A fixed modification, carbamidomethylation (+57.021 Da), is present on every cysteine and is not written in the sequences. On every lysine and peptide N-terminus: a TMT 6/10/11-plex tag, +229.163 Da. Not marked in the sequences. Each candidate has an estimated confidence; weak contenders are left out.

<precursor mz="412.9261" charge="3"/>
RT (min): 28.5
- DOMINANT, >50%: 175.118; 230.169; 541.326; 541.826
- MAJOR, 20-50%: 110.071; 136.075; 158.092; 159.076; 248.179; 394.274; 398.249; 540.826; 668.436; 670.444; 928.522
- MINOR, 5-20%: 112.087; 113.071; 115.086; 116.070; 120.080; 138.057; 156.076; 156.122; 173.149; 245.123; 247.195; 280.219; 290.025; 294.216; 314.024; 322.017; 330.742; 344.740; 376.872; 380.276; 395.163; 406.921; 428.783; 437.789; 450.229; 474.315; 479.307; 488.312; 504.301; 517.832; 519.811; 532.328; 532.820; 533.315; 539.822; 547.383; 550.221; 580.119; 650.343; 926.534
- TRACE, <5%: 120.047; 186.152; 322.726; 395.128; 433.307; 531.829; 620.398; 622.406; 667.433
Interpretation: KTVSTSR (confidence 0.98)
Modifications: only the fixed ones
Theoretical neutral mass: 1235.7603 Da
Error: -3.1 ppm
Bonds covered: 6 of 6
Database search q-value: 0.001
Protein: Proliferation marker protein Ki-67 (Mki67, E9PVX6)
Position in protein: 2802-2808
Species: Mus musculus
Measured neutral mass: 1235.756 Da
Fragment matches:
- immonium R-17, 112.087
- y1-17, 158.092
- y1, 175.118
- tag ion, 230.169
- y2-17, 245.123
- b1^2, 294.216
- b2^2, 344.740
- b3^2, 394.274
- prec-18^3, 406.921
- b4-18^2, 428.783
- b4^2, 437.789
- y4, 450.229
- b5-18^2, 479.307
- b5^2, 488.312
- b6^2, 531.829
- y6, 650.343

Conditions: The sample was obtained from Mus musculus. Conditions of this sample: material: CD4+ T cell blasts; extract: streptavidin affinity purification; mixed: p110δ-AviTag vs control pull-down, unstimulated vs TCR-stimulated. Digestion of the proteins employed trypsin. Mass spectrometer: Q Exactive Plus. Fragmentation method: HCD.